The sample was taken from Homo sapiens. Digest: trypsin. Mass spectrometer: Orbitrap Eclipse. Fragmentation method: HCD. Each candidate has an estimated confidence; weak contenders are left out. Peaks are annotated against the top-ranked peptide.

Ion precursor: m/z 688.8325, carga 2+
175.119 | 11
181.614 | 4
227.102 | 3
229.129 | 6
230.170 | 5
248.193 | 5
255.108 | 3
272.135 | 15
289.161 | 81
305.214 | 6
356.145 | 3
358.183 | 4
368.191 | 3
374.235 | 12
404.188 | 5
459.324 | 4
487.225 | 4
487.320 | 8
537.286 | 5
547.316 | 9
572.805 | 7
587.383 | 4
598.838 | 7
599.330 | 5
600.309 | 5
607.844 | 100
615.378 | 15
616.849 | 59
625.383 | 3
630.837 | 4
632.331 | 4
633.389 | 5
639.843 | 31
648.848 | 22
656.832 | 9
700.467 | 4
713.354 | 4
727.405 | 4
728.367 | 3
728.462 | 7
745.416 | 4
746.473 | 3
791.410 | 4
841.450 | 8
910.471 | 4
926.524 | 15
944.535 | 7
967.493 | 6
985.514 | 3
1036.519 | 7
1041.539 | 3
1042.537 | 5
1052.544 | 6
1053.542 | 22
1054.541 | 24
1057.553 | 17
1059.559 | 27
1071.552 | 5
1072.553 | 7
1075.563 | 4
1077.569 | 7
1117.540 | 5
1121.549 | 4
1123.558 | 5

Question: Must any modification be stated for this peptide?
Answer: Yes, namely a TMTpro tag on the N-terminus, phosphorylation on S1 and oxidation on M5.

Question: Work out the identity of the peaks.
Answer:
y1	175.119
y2	289.161
y3	404.188
b3	713.354
y2-NH3	272.135
y4-CH4SO	487.225
y5-CH4SO	600.309
y6-CH4SO	728.367
y7-CH4SO	841.450
b2-H3PO4	487.320
b3-H3PO4	615.378
b4-H3PO4	728.462
prec-H3PO4²⁺	639.843
prec-CH4SO²⁺	656.832
cleaved tag	305.214

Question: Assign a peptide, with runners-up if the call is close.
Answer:
1. (tmtpro)-S(ph)LQLM(ox)DNR	very strong, 99%

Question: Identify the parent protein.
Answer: Dedicator of cytokinesis protein 5 (DOCK5, Q9H7D0), residues 1766 to 1773.